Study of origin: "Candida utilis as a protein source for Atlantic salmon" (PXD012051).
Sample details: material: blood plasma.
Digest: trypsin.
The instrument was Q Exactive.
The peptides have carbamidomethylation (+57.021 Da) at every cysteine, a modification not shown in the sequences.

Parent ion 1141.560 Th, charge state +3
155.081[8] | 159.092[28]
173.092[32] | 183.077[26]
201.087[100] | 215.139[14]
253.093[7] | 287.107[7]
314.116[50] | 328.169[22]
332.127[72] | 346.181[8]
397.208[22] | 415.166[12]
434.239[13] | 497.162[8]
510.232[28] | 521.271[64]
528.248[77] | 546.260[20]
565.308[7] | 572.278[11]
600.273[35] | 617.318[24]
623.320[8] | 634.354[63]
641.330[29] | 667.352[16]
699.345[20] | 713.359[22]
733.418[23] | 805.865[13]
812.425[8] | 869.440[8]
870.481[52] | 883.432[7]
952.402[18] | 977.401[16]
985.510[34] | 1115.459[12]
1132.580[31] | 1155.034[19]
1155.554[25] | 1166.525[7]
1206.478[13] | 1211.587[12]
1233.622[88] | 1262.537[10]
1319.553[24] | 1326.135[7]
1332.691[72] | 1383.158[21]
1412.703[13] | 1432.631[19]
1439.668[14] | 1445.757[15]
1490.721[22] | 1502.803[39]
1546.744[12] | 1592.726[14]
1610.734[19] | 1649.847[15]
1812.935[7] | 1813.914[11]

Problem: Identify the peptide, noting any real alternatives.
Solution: EAMLTILNDLHEDDYFGIVTFDHVISTWK - 0.99

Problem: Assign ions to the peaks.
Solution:
434.24	y3
521.27	y4
634.35	y5
733.42	y6
870.48	y7
985.51	y8
1132.58	y9
1233.62	y10
617.32	y10++
1332.69	y11
1445.76	y12
1502.80	y13
1649.85	y14
1812.94	y15
1155.03	y19++
1211.59	y20++
1326.14	y22++
201.09	b2
332.13	b3
546.26	b5
1610.73	b14
805.87	b14++
183.08	b2-H2O
314.12	b3-H2O
528.25	b5-H2O
641.33	b6-H2O
869.44	b8-NH3
1592.73	b14-H2O
173.09	a2
215.14	int(LT)
253.09	int(DH)
328.17	int(MLT-H2O)
346.18	int(MLT)
497.16	int(HEDD)
159.09	immonium W